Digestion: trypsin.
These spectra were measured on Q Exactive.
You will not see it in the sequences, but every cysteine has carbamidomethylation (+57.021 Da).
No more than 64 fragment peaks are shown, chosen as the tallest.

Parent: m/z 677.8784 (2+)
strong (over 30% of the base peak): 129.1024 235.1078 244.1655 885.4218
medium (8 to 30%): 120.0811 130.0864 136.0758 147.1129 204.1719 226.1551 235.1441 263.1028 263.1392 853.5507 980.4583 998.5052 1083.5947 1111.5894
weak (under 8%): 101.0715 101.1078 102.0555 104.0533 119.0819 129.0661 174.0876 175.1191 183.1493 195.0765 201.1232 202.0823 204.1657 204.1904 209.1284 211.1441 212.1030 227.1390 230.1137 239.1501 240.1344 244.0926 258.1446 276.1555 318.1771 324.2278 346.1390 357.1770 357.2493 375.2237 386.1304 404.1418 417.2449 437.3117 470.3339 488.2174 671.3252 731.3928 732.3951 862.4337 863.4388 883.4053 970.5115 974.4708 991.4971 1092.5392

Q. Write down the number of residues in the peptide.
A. The peptide is 11 residues long.

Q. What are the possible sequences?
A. VRDWNVDLIPK, firm, 99%

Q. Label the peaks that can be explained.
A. 101.1078: immonium K, 129.1024: y1-18, 130.0864: y1-17, 147.1129: y1, 183.1493: int. IP-28, 211.1441: int. IP, 226.1551: y2-18, 227.1390: y2-17, 239.1501: b2-17, 244.1655: y2, 324.2278: int. LIP, 357.2493: y3, 470.3339: y4, 671.3252: b5, 885.4218: b7, 970.5115: a8, 998.5052: b8, 1083.5947: a9, 1111.5894: b9

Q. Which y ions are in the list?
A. y1, y2, y3 and y4.

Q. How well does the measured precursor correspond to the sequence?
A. That is an error of +1.3 ppm, since the calculated m/z is 677.8775.